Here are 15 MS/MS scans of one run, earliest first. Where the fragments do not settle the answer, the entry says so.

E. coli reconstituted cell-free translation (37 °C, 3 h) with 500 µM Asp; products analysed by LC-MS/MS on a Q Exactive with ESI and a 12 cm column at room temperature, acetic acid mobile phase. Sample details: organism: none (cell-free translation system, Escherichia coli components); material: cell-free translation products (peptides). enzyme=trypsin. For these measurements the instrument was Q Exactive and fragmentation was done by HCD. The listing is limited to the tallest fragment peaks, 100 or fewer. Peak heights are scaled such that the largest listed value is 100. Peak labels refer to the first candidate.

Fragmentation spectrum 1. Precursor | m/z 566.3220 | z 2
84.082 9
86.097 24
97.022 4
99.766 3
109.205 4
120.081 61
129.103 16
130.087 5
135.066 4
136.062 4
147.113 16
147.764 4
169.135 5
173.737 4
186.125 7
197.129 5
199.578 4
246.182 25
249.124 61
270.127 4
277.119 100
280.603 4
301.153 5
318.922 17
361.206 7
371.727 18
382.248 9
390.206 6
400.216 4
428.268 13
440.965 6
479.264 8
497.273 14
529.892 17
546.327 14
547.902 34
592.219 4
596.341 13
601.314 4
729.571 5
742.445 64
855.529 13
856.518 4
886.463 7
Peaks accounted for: none
Plausible peptides: not identified

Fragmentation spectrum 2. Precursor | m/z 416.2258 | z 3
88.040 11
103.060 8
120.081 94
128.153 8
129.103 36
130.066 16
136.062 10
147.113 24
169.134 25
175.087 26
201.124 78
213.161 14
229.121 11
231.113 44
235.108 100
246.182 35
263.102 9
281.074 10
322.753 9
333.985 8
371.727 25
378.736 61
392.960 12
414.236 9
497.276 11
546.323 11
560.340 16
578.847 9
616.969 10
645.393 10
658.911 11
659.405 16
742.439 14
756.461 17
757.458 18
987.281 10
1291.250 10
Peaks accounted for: 235.108 (a2), 120.081 (imm. F), 378.736 (y7++), 129.103 (y1-H2O), 246.182 (y2), 147.113 (y1), 756.461 (y7), 560.340 (y5), 659.405 (y6), 88.040 (a1), 263.102 (b2), 414.236 (internal VGKD[+14.0157])
Plausible peptides: {"DFDLPVGKD[+14.0157]VK": "70%", "DFDLPVGK[+14.0157]DVK": "15%"}

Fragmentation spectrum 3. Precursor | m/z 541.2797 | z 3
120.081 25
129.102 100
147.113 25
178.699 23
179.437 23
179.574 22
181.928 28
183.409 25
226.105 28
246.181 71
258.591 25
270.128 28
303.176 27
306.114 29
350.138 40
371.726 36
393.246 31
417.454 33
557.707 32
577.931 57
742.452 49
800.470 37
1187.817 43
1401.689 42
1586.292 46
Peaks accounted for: 129.102 (y1-H2O), 246.181 (y2), 742.452 (y7), 371.726 (y7++), 147.113 (y1), 120.081 (imm. F)
Plausible peptides: {"KFDFDHSPVGKDVK at M+3": "60%"}

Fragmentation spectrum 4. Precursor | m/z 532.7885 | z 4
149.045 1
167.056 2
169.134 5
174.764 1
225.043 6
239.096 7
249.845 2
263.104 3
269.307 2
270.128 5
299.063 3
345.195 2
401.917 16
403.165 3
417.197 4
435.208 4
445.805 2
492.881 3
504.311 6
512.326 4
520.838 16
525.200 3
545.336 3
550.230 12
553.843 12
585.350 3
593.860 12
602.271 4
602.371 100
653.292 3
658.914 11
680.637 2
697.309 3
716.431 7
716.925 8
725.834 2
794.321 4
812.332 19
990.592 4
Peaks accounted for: 812.332 (b6), 550.230 (b4), 658.914 (y11++), 716.431 (y12++), 270.128 (b2-H2O), 794.321 (b6-H2O), 417.197 (b3-H2O), 435.208 (b3), 525.200 (internal FDFD), 697.309 (b5)
Plausible peptides: {"[+27.9949]-MKFDFDFLISILPWVKT": "40%"}

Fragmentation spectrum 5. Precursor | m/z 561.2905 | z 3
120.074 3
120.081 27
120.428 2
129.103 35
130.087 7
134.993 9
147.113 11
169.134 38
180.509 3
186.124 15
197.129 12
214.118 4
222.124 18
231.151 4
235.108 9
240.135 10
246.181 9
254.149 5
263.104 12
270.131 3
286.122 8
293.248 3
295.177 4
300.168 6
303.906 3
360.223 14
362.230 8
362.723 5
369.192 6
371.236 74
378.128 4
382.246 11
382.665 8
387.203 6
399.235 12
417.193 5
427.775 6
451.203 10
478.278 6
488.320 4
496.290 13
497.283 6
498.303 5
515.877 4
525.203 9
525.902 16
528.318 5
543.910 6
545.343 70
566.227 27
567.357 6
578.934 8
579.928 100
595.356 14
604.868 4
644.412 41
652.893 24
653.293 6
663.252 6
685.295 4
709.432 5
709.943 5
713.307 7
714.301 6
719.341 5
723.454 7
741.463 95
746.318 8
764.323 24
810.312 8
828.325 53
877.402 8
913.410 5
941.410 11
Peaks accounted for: 828.325 (b6), 129.103 (y1-H2O), 120.081 (imm. F), 566.227 (b4), 764.323 (b6-CH4SO), 147.113 (y1), 240.135 (b2-CH4SO), 451.203 (b3), 246.181 (y2), 286.122 (b2-H2O), 810.312 (b6-H2O), 130.087 (y1-NH3), 387.203 (b3-CH4SO), 427.775 (y7++)
Plausible peptides: {"[+27.9949]-M[+15.9949]KFDFDVILPWVK": "55%", "[+27.9949]-M[+15.9949]KFDFDIVLPWVK": "35%"}

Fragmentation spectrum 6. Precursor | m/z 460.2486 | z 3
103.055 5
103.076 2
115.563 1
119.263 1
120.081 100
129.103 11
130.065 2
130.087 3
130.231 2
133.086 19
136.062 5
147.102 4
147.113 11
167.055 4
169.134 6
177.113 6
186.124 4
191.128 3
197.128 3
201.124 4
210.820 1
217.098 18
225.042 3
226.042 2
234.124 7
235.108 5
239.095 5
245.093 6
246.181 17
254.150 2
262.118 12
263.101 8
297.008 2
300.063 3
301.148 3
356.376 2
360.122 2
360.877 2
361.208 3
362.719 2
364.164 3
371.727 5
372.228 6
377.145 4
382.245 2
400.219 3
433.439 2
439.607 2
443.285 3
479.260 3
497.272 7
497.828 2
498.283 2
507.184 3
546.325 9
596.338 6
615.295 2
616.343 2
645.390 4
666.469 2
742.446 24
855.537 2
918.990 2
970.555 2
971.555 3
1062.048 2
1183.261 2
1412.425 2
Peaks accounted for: 120.081 (imm. F), 246.181 (y2), 147.113 (y1), 129.103 (y1-H2O), 263.101 (b2), 245.093 (b2-H2O), 235.108 (a2), 130.087 (y1-NH3), 507.184 (b4-H2O), 616.343 (y10++)
Plausible peptides: {"FDFDVILPWVK": "40%"}

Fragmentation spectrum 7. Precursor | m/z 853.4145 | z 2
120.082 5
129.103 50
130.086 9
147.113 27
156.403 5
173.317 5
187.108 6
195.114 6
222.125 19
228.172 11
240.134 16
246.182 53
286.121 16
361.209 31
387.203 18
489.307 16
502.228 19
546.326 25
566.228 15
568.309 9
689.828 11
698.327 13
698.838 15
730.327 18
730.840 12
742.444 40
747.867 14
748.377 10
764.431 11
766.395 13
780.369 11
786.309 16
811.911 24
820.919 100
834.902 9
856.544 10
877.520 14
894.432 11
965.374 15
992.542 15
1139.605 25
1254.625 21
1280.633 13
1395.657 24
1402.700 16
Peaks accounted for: 820.919 (p-CH4SO++), 246.182 (y2), 129.103 (y1-H2O), 742.444 (y7), 361.209 (y3), 147.113 (y1), 546.326 (y5), 1395.657 (b12-CH4SO), 730.327 (b12++), 489.307 (y4), 1280.633 (b11-CH4SO), 228.172 (y2-H2O), 130.086 (y1-NH3), 120.082 (imm. F)
Plausible peptides: {"M[+15.9949]KFDFDYPVGKDVK at M+1": "85%"}

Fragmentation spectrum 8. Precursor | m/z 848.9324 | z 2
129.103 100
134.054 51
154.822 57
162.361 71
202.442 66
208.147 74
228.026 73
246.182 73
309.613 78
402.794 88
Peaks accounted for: 129.103 (y1-H2O), 246.182 (y2)
Plausible peptides: {"KFDFDVDSPVGKDVK at M+1": "55%"}

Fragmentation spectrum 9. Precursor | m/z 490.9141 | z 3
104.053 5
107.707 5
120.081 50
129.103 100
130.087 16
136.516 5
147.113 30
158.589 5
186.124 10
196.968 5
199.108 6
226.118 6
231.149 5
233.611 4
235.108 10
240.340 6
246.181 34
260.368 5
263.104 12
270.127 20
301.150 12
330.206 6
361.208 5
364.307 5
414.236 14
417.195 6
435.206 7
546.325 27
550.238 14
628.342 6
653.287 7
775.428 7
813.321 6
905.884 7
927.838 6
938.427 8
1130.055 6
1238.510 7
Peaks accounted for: 129.103 (y1-H2O), 120.081 (imm. F), 246.181 (y2), 147.113 (y1), 546.325 (y5), 130.087 (y1-NH3), 301.150 (internal GKD), 263.104 (b2), 235.108 (a2), 361.208 (y3)
Plausible peptides: {"FDFDNSPVGKDVK at M+3": "90%"}

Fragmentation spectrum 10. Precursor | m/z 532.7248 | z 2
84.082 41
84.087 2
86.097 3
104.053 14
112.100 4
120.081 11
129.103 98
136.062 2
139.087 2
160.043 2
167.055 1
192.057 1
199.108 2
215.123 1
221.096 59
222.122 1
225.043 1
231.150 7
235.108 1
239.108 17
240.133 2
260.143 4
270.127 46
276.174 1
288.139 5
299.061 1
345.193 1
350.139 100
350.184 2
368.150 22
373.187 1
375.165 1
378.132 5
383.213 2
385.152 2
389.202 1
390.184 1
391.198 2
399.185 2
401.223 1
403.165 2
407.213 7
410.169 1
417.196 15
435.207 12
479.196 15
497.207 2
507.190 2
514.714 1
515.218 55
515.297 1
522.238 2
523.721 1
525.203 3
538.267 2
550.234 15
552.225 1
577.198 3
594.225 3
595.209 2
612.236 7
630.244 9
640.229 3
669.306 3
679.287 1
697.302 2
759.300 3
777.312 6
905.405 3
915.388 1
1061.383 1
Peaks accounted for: 84.082 (imm. K-NH3), 104.053 (imm. M), 120.081 (imm. F), 407.213 (b3), 378.132 (y3-H2O), 260.143 (b2), 669.306 (b5), 525.203 (y4-H2O), 640.229 (y5-H2O), 522.238 (b4), 390.184 (b3-NH3), 389.202 (b3-H2O), 915.388 (y7-H2O), 523.721 (p-H2O++)
Plausible peptides: {"MKFDFDDF": "60%"}

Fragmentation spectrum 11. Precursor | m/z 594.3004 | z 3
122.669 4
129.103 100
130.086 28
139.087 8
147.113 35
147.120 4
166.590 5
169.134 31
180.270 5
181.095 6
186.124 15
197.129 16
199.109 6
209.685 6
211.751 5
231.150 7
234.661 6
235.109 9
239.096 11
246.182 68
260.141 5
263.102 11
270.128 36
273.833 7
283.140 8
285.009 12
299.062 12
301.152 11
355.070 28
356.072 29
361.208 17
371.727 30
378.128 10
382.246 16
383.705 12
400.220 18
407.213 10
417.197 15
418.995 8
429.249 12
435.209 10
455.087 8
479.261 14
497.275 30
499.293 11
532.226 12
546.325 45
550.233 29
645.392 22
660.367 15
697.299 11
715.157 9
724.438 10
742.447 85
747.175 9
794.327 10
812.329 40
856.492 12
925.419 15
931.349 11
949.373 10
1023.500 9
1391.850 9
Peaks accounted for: 129.103 (y1-H2O), 742.447 (y7), 246.182 (y2), 546.325 (y5), 812.329 (b6), 270.128 (b2-H2O), 147.113 (y1), 169.134 (internal PV-CO), 497.275 (internal PVGKD), 371.727 (y7++), 550.233 (b4), 130.086 (y1-NH3), 645.392 (y6), 400.220 (internal VGKD), 361.208 (y3), 197.129 (internal PV), 382.246 (internal PVGK), 417.197 (b3-H2O), 186.124 (internal GK), 532.226 (b4-H2O), 263.102 (internal FD), 301.152 (internal GKD), 697.299 (b5), 435.209 (b3), 378.128 (internal DFD), 407.213 (a3), 724.438 (y7-H2O), 794.327 (b6-H2O), 235.109 (internal FD-CO), 260.141 (a2)
Plausible peptides: {"[+27.9949]-MKFDFDNLPVGKDVK": "70%", "[+27.9949]-MKFDFDLNPVGKDVK": "5%"}

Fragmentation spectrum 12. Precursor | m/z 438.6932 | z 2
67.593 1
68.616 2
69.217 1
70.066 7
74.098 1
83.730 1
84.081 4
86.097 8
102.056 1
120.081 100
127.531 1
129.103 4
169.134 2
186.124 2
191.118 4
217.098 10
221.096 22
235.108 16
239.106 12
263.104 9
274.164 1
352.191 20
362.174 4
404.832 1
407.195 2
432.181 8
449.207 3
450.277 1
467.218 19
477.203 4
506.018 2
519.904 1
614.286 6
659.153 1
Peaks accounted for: 120.081 (imm. F), 221.096 (y2-H2O), 352.191 (y3), 467.218 (y4), 235.108 (a2), 239.106 (y2), 263.104 (b2), 86.097 (imm. L/I), 614.286 (y5), 449.207 (y4-H2O)
Plausible peptides: {"FDFDLYG": "30%", "FDFDLGY": "15%", "FDFDFSV": "10%", "FDFDFVS": "5%"}

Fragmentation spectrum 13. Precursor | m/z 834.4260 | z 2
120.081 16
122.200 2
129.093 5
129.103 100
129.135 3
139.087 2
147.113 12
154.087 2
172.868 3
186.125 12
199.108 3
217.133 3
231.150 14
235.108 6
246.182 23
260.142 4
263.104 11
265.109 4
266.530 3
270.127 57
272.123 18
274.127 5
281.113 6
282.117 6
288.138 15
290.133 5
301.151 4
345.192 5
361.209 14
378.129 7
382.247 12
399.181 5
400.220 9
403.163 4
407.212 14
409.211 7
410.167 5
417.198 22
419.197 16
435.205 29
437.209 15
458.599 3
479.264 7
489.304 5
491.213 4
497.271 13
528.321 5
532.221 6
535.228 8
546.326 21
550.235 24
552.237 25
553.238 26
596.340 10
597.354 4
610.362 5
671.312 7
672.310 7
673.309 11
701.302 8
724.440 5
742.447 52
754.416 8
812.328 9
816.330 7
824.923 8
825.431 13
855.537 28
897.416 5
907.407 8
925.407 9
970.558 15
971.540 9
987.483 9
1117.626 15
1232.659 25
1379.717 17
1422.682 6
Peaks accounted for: 129.103 (y1-H2O), 742.447 (y7), 246.182 (y2), 546.326 (y5), 120.081 (imm. F), 361.209 (y3), 147.113 (y1), 1422.682 (b12), 489.304 (y4), 724.440 (y7-H2O)
Plausible peptides: {"KFDFDWSPVGKDVK": "80%"}

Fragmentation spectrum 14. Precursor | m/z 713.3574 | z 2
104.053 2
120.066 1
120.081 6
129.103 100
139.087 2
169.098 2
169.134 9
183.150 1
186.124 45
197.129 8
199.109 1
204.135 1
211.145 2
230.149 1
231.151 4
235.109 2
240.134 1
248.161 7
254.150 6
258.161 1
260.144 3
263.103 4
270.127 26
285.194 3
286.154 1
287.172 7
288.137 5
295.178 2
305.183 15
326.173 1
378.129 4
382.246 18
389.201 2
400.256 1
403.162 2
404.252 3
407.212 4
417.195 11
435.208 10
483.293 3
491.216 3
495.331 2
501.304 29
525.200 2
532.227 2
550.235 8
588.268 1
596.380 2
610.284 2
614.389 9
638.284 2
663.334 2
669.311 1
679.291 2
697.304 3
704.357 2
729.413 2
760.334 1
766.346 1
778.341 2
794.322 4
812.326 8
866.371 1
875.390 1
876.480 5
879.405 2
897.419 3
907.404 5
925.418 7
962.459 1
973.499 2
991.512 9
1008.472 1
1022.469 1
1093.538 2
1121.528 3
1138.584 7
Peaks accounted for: 129.103 (y1-H2O), 186.124 (y2-H2O), 501.304 (y5), 270.127 (b2-H2O), 382.246 (y4-H2O), 417.195 (b3-H2O), 435.208 (b3), 991.512 (y9), 614.389 (y6), 812.326 (b6), 550.235 (b4), 1138.584 (y10), 925.418 (b7), 120.081 (imm. F), 254.150 (internal PVG), 907.404 (b7-H2O), 876.480 (y8), 288.137 (b2), 378.129 (internal DFD), 407.212 (a3), 794.322 (b6-H2O), 483.293 (y5-H2O), 897.419 (a7), 697.304 (b5), 285.194 (y3-H2O), 491.216 (internal DFDL), 260.144 (a2), 104.053 (imm. M), 704.357 (p-H2O++), 532.227 (b4-H2O), 729.413 (y7), 525.200 (internal FDFD), 596.380 (y6-H2O), 679.291 (b5-H2O), 973.499 (y9-H2O), 204.135 (y2), 400.256 (y4), 669.311 (a5)
Plausible peptides: {"[+27.9949]-MKFDFDLTPVGK": "65%", "[+27.9949]-MKFDFDTLPVGK": "10%"}

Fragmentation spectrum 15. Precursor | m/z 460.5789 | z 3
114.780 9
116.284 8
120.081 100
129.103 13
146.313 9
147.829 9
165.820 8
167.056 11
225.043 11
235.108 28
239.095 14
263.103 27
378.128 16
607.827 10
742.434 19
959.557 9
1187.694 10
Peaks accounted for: 120.081 (imm. F), 235.108 (a2), 263.103 (b2), 742.434 (y7), 378.128 (b3), 129.103 (y1-H2O)
Plausible peptides: {"DFDFLPVGKDVK": "75%"}